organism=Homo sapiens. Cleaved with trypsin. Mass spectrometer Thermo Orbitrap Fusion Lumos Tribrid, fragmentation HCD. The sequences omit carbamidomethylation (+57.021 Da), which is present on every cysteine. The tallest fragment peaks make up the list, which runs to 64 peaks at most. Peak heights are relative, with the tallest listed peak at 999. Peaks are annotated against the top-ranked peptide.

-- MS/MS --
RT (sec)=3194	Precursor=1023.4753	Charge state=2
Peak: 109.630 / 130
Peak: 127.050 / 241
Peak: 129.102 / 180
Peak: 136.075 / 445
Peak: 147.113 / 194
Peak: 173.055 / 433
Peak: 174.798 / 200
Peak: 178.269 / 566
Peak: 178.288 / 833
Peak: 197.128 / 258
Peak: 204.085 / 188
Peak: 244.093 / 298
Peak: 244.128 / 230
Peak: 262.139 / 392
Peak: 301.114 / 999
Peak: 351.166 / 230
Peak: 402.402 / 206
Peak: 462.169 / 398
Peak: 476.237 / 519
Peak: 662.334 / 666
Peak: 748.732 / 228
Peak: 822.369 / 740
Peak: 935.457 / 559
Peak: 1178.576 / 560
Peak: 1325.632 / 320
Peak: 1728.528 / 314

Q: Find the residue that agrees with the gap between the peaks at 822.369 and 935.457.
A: Gap: 113.088 | Match: leucine or isoleucine (L/I) | Residue mass: 113.084

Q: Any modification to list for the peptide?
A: No modifications to list.

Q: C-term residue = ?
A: Lysine (K).

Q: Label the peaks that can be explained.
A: 147.113 y1; 262.139 y2; 476.237 y4; 662.334 y6; 822.369 y7; 935.457 y8; 1178.576 y11; 1325.632 y12; 173.055 b2; 301.114 b3; 129.102 y1-H2O; 244.128 y2-H2O; 244.093 int DQ; 462.169 int CSVD; 136.075 Y immonium

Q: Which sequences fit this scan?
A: {"GDQIGSYFGSVLCSVDVDK": "99%"}

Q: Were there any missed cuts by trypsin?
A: Zero.

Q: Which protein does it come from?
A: Integrin alpha-2 (ITGA2, P17301), residues 484 to 502.

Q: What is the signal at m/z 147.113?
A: m/z 147.113 represents y1, namely the last residue (K), charge 1+.